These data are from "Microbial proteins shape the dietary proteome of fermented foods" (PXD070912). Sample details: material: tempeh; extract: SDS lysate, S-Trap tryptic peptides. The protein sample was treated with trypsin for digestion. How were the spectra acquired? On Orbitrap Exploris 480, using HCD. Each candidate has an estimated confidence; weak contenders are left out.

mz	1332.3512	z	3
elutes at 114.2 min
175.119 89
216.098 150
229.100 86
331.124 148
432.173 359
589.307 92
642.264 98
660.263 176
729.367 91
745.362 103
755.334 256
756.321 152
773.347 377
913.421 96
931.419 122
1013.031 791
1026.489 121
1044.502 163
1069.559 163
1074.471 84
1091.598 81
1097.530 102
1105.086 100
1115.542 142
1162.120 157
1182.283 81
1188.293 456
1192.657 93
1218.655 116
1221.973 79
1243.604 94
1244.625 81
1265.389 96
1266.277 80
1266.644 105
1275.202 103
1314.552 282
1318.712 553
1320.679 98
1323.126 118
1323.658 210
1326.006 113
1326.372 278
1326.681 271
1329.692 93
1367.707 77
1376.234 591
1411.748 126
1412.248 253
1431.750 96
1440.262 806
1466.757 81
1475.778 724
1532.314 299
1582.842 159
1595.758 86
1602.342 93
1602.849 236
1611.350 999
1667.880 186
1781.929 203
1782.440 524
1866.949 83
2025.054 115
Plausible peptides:
* TNDTPMIGTLAGAN[+0.9840]SLLNALPEEVIQHTFNLKSQQAR picked at isotope +1 (prob. 90%)
Modifications: deamidation on N14
Monoisotopic mass: 3993.0266 Da
Backbone bonds with an ion: 23 of 36
Neutral mass: 3994.032 Da (M+1 peak)
Annotation: y1 175.119; b2 216.098; PM internal 229.100; b3 331.124; b4 432.173; y5 589.307; b6-H2O 642.264; b6 660.263; b7-H2O 755.334; b7-NH3 756.321; b7 773.347; b9-H2O 913.421; b9 931.419; y17(2+) 1013.031; b10-H2O 1026.489; b10 1044.502; y18(2+) 1069.559; y9 1091.598; b11-H2O 1097.530; y19(2+) 1105.086; b11 1115.542; y20(2+) 1162.120; y10 1192.657; y21(2+) 1218.655; y34(3+) 1221.973; b13 1243.604; y22(2+) 1275.202; y23(2+) 1318.712; precursor-H2O(3+) 1326.006; y11 1329.692; y24-NH3(2+) 1367.707; y24(2+) 1376.234; y25(2+) 1411.748; y25(2+)+i 1412.248; y26-NH3(2+) 1431.750; y26(2+) 1440.262; y27-H2O(2+) 1466.757; y27(2+) 1475.778; y28(2+) 1532.314; y29(2+) 1582.842; y30-H2O(2+) 1602.342; y30-NH3(2+) 1602.849; y30(2+) 1611.350; y31(2+) 1667.880; y33(2+) 1781.929; y33(2+)+i 1782.440; y17 2025.054